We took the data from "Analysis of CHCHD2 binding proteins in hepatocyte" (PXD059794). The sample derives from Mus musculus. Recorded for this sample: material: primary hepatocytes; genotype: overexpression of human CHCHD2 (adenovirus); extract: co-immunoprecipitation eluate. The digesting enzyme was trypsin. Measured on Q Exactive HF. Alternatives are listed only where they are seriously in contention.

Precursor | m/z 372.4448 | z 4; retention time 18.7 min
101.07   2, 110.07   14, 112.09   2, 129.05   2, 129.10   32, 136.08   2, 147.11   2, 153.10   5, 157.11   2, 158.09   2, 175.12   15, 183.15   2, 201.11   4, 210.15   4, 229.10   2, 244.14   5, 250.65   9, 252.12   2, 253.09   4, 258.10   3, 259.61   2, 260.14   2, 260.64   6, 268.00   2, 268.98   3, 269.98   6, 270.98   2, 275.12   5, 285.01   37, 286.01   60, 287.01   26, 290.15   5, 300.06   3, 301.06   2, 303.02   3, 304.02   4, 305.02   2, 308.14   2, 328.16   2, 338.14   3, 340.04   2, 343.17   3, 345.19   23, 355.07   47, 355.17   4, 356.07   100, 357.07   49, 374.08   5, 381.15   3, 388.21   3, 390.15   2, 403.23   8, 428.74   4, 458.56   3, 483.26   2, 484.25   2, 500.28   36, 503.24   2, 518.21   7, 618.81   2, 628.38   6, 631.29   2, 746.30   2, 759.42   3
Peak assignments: y1 +R 175.12 | y2 +D 290.15 | y3 +L 403.23 | y4 +P 500.28 | y4++ 250.65 | y5 +K 628.38 | y6 +M 759.42 | y7++ +P 428.74 | y10++ +HDQ 618.81 | y11+++ +H 458.56 | b3 +IHH 388.21 | b4 +D 503.24 | b4++ 252.12 | b5 +Q 631.29 | y1-H2O 157.11 | y1-NH3 158.09 | y4-NH3 483.26 | y8-NH3++ 484.25 | immonium Q 101.07 | immonium H 110.07 | immonium R-NH3 112.09
Candidate peptides: {"IHHDQPMKPLDR": "very strong"}
Explained intensity: 21%
Backbone bonds with an ion: 11 of 11
Measured neutral mass: 1485.750 Da
Residues the ladder does not order: none